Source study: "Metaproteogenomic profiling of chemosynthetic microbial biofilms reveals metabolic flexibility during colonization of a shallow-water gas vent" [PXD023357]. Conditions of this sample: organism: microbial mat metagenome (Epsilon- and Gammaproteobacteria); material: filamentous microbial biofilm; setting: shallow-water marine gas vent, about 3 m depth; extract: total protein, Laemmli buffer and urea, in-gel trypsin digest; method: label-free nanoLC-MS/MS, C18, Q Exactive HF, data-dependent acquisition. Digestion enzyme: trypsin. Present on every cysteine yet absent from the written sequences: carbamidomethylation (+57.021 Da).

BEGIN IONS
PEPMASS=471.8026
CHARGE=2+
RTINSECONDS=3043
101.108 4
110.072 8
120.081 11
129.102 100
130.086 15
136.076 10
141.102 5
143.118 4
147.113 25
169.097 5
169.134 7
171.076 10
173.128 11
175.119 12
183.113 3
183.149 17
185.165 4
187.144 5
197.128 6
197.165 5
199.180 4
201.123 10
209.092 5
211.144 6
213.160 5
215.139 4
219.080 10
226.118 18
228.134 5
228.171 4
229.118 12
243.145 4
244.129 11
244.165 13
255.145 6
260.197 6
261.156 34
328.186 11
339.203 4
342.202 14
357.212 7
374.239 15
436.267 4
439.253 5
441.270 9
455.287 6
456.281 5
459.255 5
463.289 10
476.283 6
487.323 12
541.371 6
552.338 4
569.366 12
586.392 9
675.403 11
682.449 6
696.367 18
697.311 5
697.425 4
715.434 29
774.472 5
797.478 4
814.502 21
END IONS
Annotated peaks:
a1+	101.11
y1-H2O+	129.10
y1-NH3+	130.09
y1+	147.11
b2-NH3+	211.14
b2+	228.17
y2-H2O+	243.15
y2-NH3+	244.13
y4++	244.17
y2+	261.16
internal VEV	328.19
b3-H2O+	339.20
internal EVL	342.20
b3+	357.21
y3+	374.24
b4-NH3+	439.25
internal VEVL	441.27
internal EVLI	455.29
b4+	456.28
p-NH3++	463.29
y4+	487.32
a5+	541.37
b5-NH3+	552.34
b5+	569.37
y5+	586.39
b6+	682.45
y6-H2O+	697.43
y6+	715.43
y7-NH3+	797.48
y7+	814.50
Candidate sequences:
- KVEVLINK (high, 99%)
Modifications: none
Elemental formula: C43H79N11O12
Theoretical neutral mass: 941.5910 Da
Matched intensity: 61%
Cleavages seen: 7 of 7
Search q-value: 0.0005
Order taken from the database: none